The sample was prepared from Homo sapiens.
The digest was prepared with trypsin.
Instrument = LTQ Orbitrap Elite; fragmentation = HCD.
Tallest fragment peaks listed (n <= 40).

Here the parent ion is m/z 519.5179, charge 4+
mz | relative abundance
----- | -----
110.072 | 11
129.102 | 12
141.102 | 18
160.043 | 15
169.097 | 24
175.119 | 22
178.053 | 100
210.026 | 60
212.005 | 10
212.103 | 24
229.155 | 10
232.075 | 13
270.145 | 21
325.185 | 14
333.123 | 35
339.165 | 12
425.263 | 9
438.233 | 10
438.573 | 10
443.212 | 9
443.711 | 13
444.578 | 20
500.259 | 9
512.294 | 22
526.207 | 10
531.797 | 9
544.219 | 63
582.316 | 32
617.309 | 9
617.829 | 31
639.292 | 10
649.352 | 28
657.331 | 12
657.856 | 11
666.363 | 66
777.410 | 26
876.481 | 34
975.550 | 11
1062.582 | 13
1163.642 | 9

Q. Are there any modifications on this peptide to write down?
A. Yes, it bears carbamidomethylation on C1.

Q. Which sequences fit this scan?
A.
* C[Carbamidomethyl]ATPNISPATSVVQHSHLR [99%]

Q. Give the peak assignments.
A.
imm. H: 110.07
PA-CO internal: 141.10
PA internal: 169.10
y_1: 175.12
PN internal: 212.10
b_2: 232.08
ATP internal: 270.15
PNI internal: 325.19
b_3: 333.12
y_3: 425.26
y_12^3: 444.58
y_4: 512.29
b_5-H2O: 526.21
y_9^2: 531.80
b_5: 544.22
y_10^2: 582.32
b_6-H2O: 639.29
y_5: 649.35
y_12-NH3^2: 657.86
y_12^2: 666.36
y_6: 777.41
y_7: 876.48
y_8: 975.55
y_9: 1062.58